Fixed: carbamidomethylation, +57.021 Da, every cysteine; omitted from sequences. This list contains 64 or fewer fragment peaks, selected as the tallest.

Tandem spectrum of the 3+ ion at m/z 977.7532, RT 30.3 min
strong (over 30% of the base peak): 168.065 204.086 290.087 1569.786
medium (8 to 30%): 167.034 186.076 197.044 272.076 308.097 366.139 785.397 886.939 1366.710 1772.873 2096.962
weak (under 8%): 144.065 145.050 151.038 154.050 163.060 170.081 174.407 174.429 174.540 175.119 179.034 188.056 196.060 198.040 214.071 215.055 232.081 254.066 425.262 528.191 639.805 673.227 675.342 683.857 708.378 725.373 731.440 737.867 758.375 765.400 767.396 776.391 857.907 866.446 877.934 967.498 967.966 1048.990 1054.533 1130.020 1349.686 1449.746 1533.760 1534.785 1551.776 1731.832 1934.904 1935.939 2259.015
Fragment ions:
- 144.065: oxonium HexNAc fragment
- 168.065: oxonium HexNAc-2H2O
- 175.119: y1
- 186.076: oxonium HexNAc-H2O
- 204.086: oxonium HexNAc
- 290.087: oxonium NeuGc-H2O
- 308.097: oxonium NeuGc
- 366.139: oxonium HexHexNAc
- 425.262: y3
- 528.191: oxonium Hex2HexNAc
- 683.857: Y0++
- 708.378: y6
- 765.400: y7
- 785.397: Y1++
- 866.446: y8
- 886.939: Y2++
- 967.498: y9
- 967.966: Y3++
- 1048.990: Y4++
- 1054.533: y10
- 1130.020: Y5++
- 1366.710: Y0
- 1569.786: Y1
- 1772.873: Y2
- 1934.904: Y3
- 2096.962: Y4
- 2259.015: Y5
Putative IDs:
1) VVN[Glycan:HexNAc3Hex4NeuGc1]STTGPGEHLR (very likely)
Mods: an N-glycan of composition HexNAc3Hex4NeuGc1 on N3
Calculated monoisotopic mass: 2930.2398 Da
Mass error: -0.7 ppm
Explained intensity: 80%
Bond coverage: 7 of 12
Protein: Thrombospondin-1 (Thbs1, P35441)
Protein's organism: Mus musculus
Residues the ladder does not order: V1-N3, P8-E10, H11-L12

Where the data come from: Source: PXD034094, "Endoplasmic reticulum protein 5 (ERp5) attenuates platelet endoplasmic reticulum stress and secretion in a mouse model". Source species: Mus musculus. Experimental condition: genotype: wild type; material: platelet releasate; treatment: thrombin 0.5 U/ml; time: 5 min; sex: male. Protein cleavage by trypsin. Setup: Q Exactive HF, HCD.